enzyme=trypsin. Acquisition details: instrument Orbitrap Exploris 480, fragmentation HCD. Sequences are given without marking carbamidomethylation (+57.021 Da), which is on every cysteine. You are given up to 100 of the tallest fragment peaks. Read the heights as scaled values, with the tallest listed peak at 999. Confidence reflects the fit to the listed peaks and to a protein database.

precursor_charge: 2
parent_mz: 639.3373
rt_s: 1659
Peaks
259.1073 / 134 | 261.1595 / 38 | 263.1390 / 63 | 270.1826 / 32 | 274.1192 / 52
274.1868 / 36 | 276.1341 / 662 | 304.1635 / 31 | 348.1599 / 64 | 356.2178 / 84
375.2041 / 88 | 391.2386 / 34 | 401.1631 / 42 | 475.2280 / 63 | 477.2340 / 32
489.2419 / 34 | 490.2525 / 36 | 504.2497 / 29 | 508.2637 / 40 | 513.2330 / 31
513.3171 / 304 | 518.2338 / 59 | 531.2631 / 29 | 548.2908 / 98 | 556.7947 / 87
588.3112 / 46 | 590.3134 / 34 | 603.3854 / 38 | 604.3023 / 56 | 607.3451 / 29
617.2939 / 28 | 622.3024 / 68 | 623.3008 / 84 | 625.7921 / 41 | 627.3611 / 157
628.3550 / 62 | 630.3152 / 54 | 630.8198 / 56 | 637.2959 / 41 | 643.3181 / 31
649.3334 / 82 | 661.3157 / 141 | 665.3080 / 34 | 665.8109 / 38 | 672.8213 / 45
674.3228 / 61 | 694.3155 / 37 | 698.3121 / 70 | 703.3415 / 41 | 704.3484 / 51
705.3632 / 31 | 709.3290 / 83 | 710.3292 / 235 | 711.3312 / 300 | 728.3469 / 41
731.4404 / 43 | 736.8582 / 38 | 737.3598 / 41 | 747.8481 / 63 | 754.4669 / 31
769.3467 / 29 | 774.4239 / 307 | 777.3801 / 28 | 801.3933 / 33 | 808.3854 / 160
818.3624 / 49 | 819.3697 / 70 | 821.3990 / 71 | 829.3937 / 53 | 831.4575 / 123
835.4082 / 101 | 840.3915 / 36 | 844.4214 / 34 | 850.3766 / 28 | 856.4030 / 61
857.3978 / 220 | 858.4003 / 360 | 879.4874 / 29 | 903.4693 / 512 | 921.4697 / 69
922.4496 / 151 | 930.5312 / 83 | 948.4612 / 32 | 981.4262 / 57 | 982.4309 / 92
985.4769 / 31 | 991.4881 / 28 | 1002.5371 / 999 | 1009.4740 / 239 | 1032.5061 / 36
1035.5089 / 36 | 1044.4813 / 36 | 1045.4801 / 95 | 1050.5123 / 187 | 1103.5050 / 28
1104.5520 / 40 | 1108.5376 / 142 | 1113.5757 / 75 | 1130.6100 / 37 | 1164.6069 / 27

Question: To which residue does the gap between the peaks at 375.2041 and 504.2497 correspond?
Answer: Peak-to-peak difference 129.0456; matches glutamate (E), residue mass 129.0426.

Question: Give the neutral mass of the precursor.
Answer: Subtract 1.00728 from the m/z and multiply the result by 2: 1276.660 Da.

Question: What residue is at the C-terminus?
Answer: Arginine, R.

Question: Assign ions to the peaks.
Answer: 1002.5371 [y9], 276.1341 [b2], 903.4693 [y8], 774.4239 [y7], 513.3171 [y5], 627.3611 [y6], 259.1073 [b2-NH3], 375.2041 [b3], 556.7947 [y10-H2O++], 1113.5757 [y10-NH3], 630.8198 [prec-NH3++], 1130.6100 [y10], 274.1868 [y2], 504.2497 [b4]

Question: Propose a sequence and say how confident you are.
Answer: FQVEFNPAAVR
Confidence in the match: 99%
Competing matches: nothing close
Probably co-isolated: IIEIFGPESSGK/2 at m/z 638.84, with 356.2178 [b3], 661.3157 [y7], 808.3854 [y8], 921.4697 [y9], 1050.5123 [y10]